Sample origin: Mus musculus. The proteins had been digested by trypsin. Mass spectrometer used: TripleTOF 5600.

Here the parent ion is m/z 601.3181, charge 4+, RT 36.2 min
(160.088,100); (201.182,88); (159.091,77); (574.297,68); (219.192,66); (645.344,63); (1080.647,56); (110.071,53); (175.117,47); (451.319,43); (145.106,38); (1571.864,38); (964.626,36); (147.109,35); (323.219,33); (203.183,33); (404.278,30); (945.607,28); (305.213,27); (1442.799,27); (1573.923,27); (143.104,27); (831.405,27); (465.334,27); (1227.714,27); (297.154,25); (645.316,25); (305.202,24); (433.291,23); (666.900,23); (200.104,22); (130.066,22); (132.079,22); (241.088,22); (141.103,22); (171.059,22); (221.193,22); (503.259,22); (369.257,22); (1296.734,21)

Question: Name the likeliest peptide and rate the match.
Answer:
- (+304.21)-K(+304.21)IDDFSQEWAAQAER (99%)

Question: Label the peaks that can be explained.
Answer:
- immonium W, 159.09
- y(1), 175.12
- tag ion, 305.21
- b(1)²⁺, 369.26
- y(4), 503.26
- y(5), 574.30
- y(6), 645.34
- y(7), 831.41
- b(4), 1080.65
- b(5), 1227.71
- b(6)-H2O, 1296.73
- b(7), 1442.80
- b(8), 1571.86

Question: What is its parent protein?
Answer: DNA-directed RNA polymerase I subunit RPA1 (Polr1a, O35134), residues 1173 to 1187.

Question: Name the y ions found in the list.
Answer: y1, y4, y5, y6 and y7.